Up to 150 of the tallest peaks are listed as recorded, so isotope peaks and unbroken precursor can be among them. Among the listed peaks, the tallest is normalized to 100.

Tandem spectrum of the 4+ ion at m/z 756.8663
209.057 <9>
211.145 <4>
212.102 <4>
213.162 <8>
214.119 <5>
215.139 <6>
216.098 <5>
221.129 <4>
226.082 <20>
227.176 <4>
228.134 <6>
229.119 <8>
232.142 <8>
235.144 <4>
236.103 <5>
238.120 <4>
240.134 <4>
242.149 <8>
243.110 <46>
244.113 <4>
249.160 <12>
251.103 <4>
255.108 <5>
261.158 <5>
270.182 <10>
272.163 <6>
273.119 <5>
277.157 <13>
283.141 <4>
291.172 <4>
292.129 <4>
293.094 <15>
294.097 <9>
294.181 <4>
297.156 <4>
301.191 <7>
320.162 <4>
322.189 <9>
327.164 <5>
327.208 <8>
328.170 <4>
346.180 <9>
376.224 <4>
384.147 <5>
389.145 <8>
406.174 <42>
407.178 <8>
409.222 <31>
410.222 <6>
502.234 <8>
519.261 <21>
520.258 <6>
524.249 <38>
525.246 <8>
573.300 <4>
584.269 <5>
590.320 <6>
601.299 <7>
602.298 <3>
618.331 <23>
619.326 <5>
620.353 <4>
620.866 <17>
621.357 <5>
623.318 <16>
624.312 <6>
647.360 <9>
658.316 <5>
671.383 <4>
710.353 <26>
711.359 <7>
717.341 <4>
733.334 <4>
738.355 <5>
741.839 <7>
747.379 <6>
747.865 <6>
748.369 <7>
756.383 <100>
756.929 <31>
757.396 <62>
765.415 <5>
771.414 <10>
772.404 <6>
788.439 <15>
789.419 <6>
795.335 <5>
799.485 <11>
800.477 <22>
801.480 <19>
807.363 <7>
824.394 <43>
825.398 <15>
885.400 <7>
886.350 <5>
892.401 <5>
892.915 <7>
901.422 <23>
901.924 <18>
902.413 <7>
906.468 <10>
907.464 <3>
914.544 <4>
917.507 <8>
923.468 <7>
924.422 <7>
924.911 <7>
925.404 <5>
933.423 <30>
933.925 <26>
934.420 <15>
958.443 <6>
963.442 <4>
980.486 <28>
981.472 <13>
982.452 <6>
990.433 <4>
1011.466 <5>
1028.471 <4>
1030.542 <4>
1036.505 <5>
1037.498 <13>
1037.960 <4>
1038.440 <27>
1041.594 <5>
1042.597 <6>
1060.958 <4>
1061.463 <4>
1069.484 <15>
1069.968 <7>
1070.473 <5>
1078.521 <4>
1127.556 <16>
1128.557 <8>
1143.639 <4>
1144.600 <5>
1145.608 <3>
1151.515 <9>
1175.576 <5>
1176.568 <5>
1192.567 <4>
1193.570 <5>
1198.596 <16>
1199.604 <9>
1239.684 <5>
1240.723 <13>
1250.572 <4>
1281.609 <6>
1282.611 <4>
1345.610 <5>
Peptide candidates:
1. NQYLVLGVGTNPNGDHM(ox)AFGVNSVDSFR	99%
Mods: oxidation on M17
Calculated mass: 3023.4196 Da
Share of listed intensity explained: 48%
Bond coverage: 18 of 27
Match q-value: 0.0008
Peak assignments: 243.110 -> b2; 824.394 -> y7; 406.174 -> b3; 524.249 -> y4; 409.222 -> y3; 933.423 -> y17^2+; 980.486 -> y9; 933.925 -> y17^2+ iso1; 710.353 -> y6; 901.422 -> y17-CH4SO^2+; 618.331 -> b5; 519.261 -> b4; 226.082 -> b2-NH3; 901.924 -> y17-CH4SO^2+ iso1; 623.318 -> y5; 1127.556 -> y10; 1198.596 -> y11; 934.420 -> y17^2+ iso2; 788.439 -> b7; 825.398 -> y7 iso1; 1069.484 -> y20^2+; 277.157 -> int(YL); 249.160 -> int(YL-CO); 771.414 -> b7-NH3; 270.182 -> int(VLG); 322.189 -> y2; 1199.604 -> y11 iso1; 213.162 -> int(LV); 407.178 -> b3 iso1; 389.145 -> b3-NH3; 502.234 -> b4-NH3; 1128.557 -> y10 iso1; 601.299 -> b5-NH3; 924.911 -> y17-NH3^2+; 807.363 -> y7-NH3; 923.468 -> y8; 711.359 -> y6 iso1; 924.422 -> y17-H2O^2+; 410.222 -> y3 iso1; 958.443 -> y18-CH4SO^2+; 214.119 -> int(VN); 273.119 -> int(GTN); 216.098 -> int(TN); 212.102 -> int(NP); 1060.958 -> y20-NH3^2+; 376.224 -> int(YLV); 1061.463 -> y20-NH3^2+ iso1; 244.113 -> b2 iso1; 1192.567 -> b23-H2O^2+; 292.129 -> int(QY); 990.433 -> y18^2+; 733.334 -> y13-NH3^2+; 602.298 -> b5-NH3 iso1

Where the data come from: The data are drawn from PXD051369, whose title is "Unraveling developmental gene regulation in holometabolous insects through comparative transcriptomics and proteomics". Organism: Bombyx mori. Conditions of this sample: material: whole animal; time: egg, freshly laid (white); stage: egg. The peptides come from proteins digested with trypsin. Spectra from Orbitrap Exploris 480, fragmentation method HCD.